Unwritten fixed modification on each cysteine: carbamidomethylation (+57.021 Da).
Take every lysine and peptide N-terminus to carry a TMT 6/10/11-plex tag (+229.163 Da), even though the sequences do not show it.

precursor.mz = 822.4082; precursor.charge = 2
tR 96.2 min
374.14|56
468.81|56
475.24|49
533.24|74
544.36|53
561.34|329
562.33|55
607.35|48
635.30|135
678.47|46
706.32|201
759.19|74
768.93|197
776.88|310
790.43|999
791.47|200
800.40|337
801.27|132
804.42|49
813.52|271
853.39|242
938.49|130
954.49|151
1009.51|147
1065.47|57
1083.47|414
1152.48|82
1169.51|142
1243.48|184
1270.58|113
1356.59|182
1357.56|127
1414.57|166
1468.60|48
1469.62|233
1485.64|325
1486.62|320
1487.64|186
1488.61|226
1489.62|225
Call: GSTCAFTECILR [0.99]
Elemental formula: C66[13C]4H115N18[15N]O22S2
Error: +0.5 ppm
Matched intensity: 47%
Bonds covered: 11 of 11
Protein's organism: Homo sapiens
Observed mass: 1642.802 Da
Residues the ladder does not order: none
Peak assignments: 561.34 = y4 | 938.49 = y7 | 1009.51 = y8 | 1169.51 = y9 | 1270.58 = y10 | 1357.56 = y11 | 374.14 = b2 | 475.24 = b3 | 635.30 = b4 | 706.32 = b5 | 853.39 = b6 | 954.49 = b7 | 1083.47 = b8 | 1243.48 = b9 | 1356.59 = b10 | 1469.62 = b11 | 544.36 = y4-NH3 | 1152.48 = y9-NH3 | 1065.47 = b8-H2O | 607.35 = a4 | 678.47 = a5 | 813.52 = precursor-H2O++ | 562.33 = y4 13C

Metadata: The sample analysed here came from Homo sapiens. Recorded for this sample: run type: fraction series; strain: Jurkat; material: cells; health: T-cell acute lymphoblastic leukemia cell line; time: 4 hours; tmt channels: vehicle (DMSO) x3, ALV1 1 µM, ALV2 1 µM; fraction: 1. Proteolysis was carried out with trypsin. Fragmentation by CID; spectra measured on Orbitrap Fusion Lumos. Expect fragment mass errors of up to 0.5 m/z.